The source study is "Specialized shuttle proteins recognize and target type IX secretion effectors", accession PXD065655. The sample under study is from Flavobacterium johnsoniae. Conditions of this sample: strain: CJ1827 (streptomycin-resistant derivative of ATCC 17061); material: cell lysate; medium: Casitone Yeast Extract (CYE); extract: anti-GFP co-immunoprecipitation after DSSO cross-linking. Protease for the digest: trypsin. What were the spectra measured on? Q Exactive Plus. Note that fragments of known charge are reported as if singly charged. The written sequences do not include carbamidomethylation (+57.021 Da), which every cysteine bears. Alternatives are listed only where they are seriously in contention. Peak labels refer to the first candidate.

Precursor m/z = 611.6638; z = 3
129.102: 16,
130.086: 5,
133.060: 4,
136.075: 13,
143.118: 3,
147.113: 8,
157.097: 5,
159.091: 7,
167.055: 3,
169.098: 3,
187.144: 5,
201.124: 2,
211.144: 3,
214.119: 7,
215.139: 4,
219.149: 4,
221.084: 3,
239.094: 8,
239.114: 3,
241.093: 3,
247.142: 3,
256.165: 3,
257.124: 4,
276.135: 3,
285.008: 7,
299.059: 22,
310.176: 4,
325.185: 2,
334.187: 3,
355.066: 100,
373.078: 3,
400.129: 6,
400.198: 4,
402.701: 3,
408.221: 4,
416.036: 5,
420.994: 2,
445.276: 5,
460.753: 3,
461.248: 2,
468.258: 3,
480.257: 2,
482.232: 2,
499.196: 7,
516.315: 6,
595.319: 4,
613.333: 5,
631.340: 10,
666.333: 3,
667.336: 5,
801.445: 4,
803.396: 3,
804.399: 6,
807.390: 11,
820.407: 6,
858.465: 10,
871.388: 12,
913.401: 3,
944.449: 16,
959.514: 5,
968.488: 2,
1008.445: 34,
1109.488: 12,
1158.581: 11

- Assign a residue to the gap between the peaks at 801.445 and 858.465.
  It works out to 57.020, which fits glycine (G) (residue mass 57.021).

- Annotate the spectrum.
  a2 (129.102) | y9 (858.465) | y6 (631.340) | y1 (147.113) | y5 (516.315) | y1-NH3 (130.086) | y6-H2O (613.333) | y10 (959.514) | b2 (157.097) | y4 (445.276) | y8 (801.445) | b3 (256.165) | y10 2+ (480.257)

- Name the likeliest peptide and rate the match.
  GVVFAGLTETGGLDAANLK
Posterior probability: 0.99

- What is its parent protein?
  Amino acid/amide ABC transporter substrate-binding protein, HAAT family (SAMN05444388_105126, A0A1M5NUA1), residues 518 to 536.

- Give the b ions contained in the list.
  b2 and b3.

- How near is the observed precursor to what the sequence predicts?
  Calculation gives m/z 611.6633, hence an error of +0.9 ppm.

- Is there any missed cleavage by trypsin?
  No missed sites.